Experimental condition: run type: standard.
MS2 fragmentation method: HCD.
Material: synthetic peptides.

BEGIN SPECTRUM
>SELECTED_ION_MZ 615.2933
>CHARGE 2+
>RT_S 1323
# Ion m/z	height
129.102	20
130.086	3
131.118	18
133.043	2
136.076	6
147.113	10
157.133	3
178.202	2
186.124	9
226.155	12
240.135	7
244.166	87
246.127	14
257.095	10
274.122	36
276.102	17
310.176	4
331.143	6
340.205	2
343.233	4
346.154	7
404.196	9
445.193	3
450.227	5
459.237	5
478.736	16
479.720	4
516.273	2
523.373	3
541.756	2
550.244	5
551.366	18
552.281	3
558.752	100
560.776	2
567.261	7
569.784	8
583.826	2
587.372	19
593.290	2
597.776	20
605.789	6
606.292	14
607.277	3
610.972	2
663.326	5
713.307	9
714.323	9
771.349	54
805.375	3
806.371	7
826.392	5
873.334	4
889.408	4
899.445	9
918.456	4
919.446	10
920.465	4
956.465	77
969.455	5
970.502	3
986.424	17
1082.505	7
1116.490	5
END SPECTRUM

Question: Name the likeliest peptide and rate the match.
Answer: LC[Carbamidomethyl]GKGFYC[Carbamidomethyl]PK
ID confidence: firm

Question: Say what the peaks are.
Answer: [(129.10, "y(1)-H2O"), (130.09, "y(1)-NH3"), (133.04, "imm(C(cam))"), (136.08, "imm(Y)"), (147.11, "y(1)"), (186.12, "internal GK"), (226.16, "y(2)-H2O"), (244.17, "y(2)"), (246.13, "a(2)"), (274.12, "b(2)"), (331.14, "b(3)"), (346.15, "internal C[Carbamidomethyl]GK"), (404.20, "y(3)"), (450.23, "y(7)++"), (459.24, "b(4)"), (478.74, "y(8)++"), (558.75, "y(9)++"), (567.26, "y(4)"), (606.29, "precursor-H2O++"), (663.33, "b(6)"), (714.32, "y(5)"), (771.35, "y(6)"), (826.39, "b(7)"), (899.45, "y(7)"), (956.47, "y(8)"), (986.42, "b(8)"), (1116.49, "y(9)")]

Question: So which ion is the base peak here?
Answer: m/z 558.752 = y(9)++; the last 9 residues (CGKGFYCPK), charge 2+.

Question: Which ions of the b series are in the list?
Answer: b2, b3, b4, b6, b7 and b8.

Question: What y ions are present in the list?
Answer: y1, y2, y3, y4, y5, y6, y7, y8 and y9.